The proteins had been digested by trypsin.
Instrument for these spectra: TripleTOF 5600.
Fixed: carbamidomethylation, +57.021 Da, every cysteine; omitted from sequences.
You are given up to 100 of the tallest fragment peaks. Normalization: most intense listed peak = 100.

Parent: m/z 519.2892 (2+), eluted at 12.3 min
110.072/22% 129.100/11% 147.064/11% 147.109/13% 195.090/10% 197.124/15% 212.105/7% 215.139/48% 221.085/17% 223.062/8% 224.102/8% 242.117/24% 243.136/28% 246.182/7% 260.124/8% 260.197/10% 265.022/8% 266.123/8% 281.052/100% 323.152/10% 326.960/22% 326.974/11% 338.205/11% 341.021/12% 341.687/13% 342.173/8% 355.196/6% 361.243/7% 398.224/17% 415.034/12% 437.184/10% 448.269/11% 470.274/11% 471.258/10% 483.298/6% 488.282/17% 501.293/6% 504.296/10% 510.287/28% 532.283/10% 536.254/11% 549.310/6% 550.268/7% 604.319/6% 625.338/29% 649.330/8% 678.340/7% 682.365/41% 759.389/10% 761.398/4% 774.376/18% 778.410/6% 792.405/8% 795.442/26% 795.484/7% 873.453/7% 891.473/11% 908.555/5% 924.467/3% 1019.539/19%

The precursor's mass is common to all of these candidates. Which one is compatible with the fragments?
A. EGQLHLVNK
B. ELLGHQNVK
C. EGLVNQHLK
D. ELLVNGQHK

Chosen: B (ELLGHQNVK). Matching the b and y ions to the spectrum gives 1 for A, 10 for B, 2 for C and 6 for D.

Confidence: near certain
Interpreted peaks: 215.139 a2, 682.365 y6, 625.338 y5, 243.136 b2, 510.287 prec-H2O 2+, 795.442 y7, 110.072 immonium H, 774.376 b7-H2O, 398.224 y7 2+, 488.282 y4, 341.687 y6 2+, 891.473 b8, 470.274 y4-H2O, 338.205 b3-H2O, 471.258 y4-NH3, 195.090 GH internal, 532.283 b5-H2O, 266.123 HQ internal, 792.405 b7, 246.182 y2, 873.453 b8-H2O, 778.410 y7-NH3